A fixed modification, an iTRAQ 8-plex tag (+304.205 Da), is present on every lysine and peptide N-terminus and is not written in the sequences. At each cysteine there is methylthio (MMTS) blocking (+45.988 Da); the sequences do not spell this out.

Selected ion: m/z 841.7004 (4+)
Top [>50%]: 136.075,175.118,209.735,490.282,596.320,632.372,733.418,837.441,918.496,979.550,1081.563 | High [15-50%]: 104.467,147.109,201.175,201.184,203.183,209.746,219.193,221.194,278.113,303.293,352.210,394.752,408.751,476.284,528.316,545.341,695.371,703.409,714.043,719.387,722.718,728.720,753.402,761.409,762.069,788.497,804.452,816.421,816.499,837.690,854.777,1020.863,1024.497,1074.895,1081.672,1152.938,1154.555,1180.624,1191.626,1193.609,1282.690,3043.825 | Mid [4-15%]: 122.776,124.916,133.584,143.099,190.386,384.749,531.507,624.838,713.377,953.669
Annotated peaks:
  175.12 y1 +R
  545.34 y5
  632.37 y6 +S
  733.42 y7 +T
  804.45 y8 +A
  918.50 y9 +N
  1081.56 y10 +Y
  1180.62 y11 +V
  703.41 b4
  352.21 b4^2
  816.50 b5 +I
  408.75 b5^2
  979.55 b6 +Y
  490.28 b6^2
  1191.63 b8 +PD
  596.32 b8^2
  624.84 b9^2 +G
  728.72 b15^3
  528.32 y5-NH3
  788.50 a5
  837.44 precursor-NH3^4
  278.11 YN internal
  136.08 imm. Y
  837.69 precursor-NH3^4 isotope
ID: GRGQIYPDGSKSNNTVYNATSTGIVR
Probability correct: 99%
Formula: C130[13C]14H235N43[15N]2O47
Calculated mass: 3362.7792 Da
Precursor mass error: -2.0 ppm
Intensity explained: 54%
Observed mass: 3362.772 Da

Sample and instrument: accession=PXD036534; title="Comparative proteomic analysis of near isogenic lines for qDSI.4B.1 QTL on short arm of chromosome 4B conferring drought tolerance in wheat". The sample under study is from Triticum aestivum. For digestion, trypsin was used. Mass spectrometer used: Q Exactive HF.